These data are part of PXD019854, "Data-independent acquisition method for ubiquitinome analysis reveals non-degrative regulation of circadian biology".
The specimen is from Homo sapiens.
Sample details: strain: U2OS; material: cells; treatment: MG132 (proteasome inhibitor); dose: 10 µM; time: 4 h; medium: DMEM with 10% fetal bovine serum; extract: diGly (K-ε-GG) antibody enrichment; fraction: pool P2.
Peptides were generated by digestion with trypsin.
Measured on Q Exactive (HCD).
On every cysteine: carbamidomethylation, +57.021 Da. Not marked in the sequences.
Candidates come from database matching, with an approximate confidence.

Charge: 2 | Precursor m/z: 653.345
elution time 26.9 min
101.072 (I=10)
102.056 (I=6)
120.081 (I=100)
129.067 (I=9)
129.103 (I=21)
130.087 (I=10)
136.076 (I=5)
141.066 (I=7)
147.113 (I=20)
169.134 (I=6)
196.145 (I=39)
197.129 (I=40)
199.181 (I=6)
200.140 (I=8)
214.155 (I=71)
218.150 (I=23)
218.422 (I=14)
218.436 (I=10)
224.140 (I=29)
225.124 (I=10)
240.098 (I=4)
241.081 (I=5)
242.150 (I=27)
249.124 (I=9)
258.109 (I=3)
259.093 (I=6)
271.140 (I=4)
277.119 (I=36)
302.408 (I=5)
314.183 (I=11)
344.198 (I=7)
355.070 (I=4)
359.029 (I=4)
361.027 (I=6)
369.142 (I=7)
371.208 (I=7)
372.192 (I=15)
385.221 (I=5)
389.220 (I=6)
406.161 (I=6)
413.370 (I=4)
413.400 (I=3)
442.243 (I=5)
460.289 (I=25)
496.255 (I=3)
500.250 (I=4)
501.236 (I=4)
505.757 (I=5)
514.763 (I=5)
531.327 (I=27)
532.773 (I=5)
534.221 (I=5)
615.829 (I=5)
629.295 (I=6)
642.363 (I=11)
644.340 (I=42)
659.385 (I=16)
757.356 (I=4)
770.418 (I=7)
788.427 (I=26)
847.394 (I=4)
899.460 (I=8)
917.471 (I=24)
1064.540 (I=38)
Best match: QLFEEQAK(gg)AK
ID confidence: 0.99
Alternative assignments: n/a
Chemical formula: C57H92N16O19
Share of listed intensity explained: 78%
Cleavages seen: 8 of 9
Protein: Lysine--tRNA ligase (KARS1, Q15046)
Residues: 510-519
Neutral mass: 1304.675 Da
Order not fixed by the main ion series: Q1-L2
Interpreted peaks: 120.081 is F immonium | 214.155 is a2 | 644.340 is precursor-H2O^2 | 1064.540 is y8 | 277.119 is int. FE | 224.140 is b2-H2O | 242.150 is b2 | 531.327 is y4 | 788.427 is y6 | 460.289 is y3 | 917.471 is y7 | 218.150 is y2 | 129.103 is y1-H2O | 147.113 is y1 | 659.385 is y5 | 372.192 is b3-NH3 | 314.183 is int. AK(gg) | 642.363 is y5-NH3 | 130.087 is y1-NH3 | 101.072 is a1 | 225.124 is b2-NH3 | 249.124 is int. FE-CO | 899.460 is y7-H2O | 200.140 is y2-H2O | 770.418 is y6-H2O | 371.208 is b3-H2O | 406.161 is int. FEE | 259.093 is int. EE | 389.220 is b3 | 629.295 is b5-H2O | 102.056 is E immonium | 532.773 is y8^2 | 385.221 is int. AK(gg)A | 241.081 is int. EE-H2O | 534.221 is int. FEEQ | 442.243 is int. QAK(gg) | 500.250 is b4-H2O | 757.356 is b6-H2O | 501.236 is b4-NH3 | 240.098 is int. EQ-H2O | 258.109 is int. EQ